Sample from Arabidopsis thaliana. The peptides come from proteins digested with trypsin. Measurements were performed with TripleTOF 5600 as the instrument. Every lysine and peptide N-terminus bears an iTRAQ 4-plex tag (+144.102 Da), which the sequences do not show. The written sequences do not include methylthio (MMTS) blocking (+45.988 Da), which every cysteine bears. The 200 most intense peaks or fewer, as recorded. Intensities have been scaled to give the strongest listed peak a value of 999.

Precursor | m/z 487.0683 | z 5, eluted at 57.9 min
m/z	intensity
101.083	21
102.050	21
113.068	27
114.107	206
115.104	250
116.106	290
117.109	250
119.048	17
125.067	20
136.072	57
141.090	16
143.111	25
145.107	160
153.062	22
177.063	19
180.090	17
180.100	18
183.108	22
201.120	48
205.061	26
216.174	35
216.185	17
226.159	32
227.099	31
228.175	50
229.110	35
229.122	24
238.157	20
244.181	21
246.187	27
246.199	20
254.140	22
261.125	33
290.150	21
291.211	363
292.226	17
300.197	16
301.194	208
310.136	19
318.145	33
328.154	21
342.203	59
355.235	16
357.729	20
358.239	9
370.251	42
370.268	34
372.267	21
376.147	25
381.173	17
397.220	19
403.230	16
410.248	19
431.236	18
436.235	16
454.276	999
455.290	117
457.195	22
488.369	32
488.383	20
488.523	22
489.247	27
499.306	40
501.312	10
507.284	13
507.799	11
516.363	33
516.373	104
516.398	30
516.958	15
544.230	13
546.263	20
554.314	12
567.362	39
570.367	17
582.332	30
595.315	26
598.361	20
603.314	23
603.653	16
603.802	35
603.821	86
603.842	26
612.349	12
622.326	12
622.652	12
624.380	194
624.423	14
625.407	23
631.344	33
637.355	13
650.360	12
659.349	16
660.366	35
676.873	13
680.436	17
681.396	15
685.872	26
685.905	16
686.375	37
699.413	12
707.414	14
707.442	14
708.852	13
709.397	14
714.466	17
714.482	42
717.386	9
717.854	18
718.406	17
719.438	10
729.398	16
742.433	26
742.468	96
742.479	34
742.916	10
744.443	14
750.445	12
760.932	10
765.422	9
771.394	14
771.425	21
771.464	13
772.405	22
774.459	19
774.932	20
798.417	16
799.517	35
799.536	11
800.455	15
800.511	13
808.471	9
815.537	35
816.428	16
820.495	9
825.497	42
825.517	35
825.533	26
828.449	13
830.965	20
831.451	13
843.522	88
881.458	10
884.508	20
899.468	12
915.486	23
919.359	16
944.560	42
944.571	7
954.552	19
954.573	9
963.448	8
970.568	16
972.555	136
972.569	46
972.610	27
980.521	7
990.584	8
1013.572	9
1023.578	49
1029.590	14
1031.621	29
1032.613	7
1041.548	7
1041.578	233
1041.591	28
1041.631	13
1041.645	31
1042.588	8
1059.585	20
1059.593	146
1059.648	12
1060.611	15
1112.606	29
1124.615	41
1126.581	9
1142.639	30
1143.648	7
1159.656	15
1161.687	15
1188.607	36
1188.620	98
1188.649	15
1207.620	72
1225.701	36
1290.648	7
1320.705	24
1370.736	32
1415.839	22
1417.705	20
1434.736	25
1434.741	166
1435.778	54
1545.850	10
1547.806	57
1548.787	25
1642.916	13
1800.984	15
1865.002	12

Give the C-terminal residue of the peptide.
Lysine (K)

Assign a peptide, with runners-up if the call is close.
{"VKPETESM[Oxidation]IDLLM[Oxidation]GIYK": "99%"}

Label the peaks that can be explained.
114.107 is reporter, 115.104 is reporter, 116.106 is reporter, 117.109 is reporter, 216.185 is a1+, 244.181 is b1+, 261.125 is internal-M[Oxidation]I, 291.211 is y1+, 328.154 is internal-PET, 342.203 is internal-IDL, 431.236 is internal-LLM[Oxidation]G, 454.276 is y2+, 455.290 is internal-IDLL, 457.195 is internal-PETE, 499.306 is y7++, 516.373 is b2+, 567.362 is y3+, 595.315 is b8-NH3++, 603.821 is b8++, 624.380 is y4+, 660.366 is b9++, 742.468 is b4+, 765.422 is b11-H2O++, 771.425 is y5+, 825.497 is b5-H2O+, 830.965 is b12++, 843.522 is b5+, 884.508 is y6+, 944.571 is a6+, 954.552 is b6-H2O+, 972.555 is b6+, 980.521 is b15-H2O++, 1041.578 is b7-H2O+, 1059.593 is b7+, 1112.606 is y8+, 1142.639 is b8-CH4SO+, 1143.648 is b8-CH4SO+ isotope, 1188.620 is b8-H2O+, 1225.701 is y9+, 1370.736 is b10-CH4SO+, 1417.705 is b10-NH3+, 1434.741 is b10+, 1547.806 is b11+, 1642.916 is b12-H2O+, 1865.002 is b14+

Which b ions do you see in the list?
b1, b2, b4, b5, b6, b7, b8, b9, b10, b11, b12 and b14.

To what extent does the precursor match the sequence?
The calculated m/z equals 487.0696; accordingly, the error equals -2.6 ppm.

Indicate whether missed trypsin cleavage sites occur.
No.

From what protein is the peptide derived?
Cytochrome P450 83A1 (CYP83A1, P48421), residues 261 to 277; it is shared, with other genes numbering 2.